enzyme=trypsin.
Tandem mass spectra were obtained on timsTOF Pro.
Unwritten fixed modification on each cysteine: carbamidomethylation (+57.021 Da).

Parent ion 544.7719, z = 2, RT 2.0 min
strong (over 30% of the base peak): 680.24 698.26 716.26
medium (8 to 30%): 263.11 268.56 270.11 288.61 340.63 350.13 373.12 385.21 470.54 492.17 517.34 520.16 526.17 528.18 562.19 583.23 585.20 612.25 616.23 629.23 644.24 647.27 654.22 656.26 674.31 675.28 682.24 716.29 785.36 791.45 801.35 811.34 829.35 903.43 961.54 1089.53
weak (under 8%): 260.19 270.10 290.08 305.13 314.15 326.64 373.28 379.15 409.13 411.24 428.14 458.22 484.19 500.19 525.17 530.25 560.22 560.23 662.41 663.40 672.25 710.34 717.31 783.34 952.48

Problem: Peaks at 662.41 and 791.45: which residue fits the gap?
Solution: It works out to 129.04, which fits glutamate (E) (residue mass 129.04).

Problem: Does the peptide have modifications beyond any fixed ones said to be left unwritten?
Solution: No, nothing to report.

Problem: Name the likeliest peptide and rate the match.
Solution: HCETTSIIK
Probability: 99%

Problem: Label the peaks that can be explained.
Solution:
270.10 a2
373.28 y3
409.13 b3-H2O
492.17 CETT internal
528.18 b4
629.23 b5
662.41 y6
698.26 b6-H2O
716.26 b6
791.45 y7
801.35 a7
811.34 b7-H2O
829.35 b7

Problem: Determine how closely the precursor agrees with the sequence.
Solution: Error -3.6 ppm vs. calculated m/z 544.7739.

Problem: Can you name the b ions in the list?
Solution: b4, b5, b6 and b7.